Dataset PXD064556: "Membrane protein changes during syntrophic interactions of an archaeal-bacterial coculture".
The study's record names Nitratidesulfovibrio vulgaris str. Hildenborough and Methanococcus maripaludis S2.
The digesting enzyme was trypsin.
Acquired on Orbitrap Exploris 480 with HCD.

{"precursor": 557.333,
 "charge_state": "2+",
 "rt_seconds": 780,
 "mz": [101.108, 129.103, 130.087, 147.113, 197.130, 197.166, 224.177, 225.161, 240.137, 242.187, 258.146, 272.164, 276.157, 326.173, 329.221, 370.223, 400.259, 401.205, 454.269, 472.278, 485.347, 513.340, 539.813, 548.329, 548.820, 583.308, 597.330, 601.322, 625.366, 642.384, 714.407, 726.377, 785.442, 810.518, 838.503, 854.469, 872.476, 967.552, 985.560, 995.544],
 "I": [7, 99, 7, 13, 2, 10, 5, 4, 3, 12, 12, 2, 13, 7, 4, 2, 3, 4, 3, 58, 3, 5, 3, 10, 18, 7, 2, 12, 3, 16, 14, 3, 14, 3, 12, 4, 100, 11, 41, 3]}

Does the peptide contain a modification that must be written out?
Nope.

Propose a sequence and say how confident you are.
KLSAIEPVEK
Estimated confidence: 0.99
Alternatives: none

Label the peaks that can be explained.
a1 at 101.108, y1-H2O at 129.103, y1-NH3 at 130.087, y1 at 147.113, PV internal at 197.130, b2-H2O at 224.177, b2-NH3 at 225.161, b2 at 242.187, y2-H2O at 258.146, LSA internal at 272.164, y2 at 276.157, EPV internal at 326.173, b3 at 329.221, b7^2 at 370.223, b4 at 400.259, SAIE internal at 401.205, y4-H2O at 454.269, y4 at 472.278, a5 at 485.347, b5 at 513.340, precursor-H2O^2 at 548.329, precursor-NH3^2 at 548.820, y5-H2O at 583.308, y5 at 601.322, b6 at 642.384, y6 at 714.407, y7 at 785.442, a8 at 810.518, b8 at 838.503, y8-H2O at 854.469, y8 at 872.476, b9 at 967.552, y9 at 985.560

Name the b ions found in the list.
b2, b3, b4, b5, b6, b7, b8 and b9.

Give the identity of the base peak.
At m/z 872.476: y8, corresponding to the last 8 residues (SAIEPVEK), charge 1+.

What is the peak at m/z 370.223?
m/z 370.223 corresponds to b7^2, i.e. the first 7 residues (KLSAIEP), charge 2+.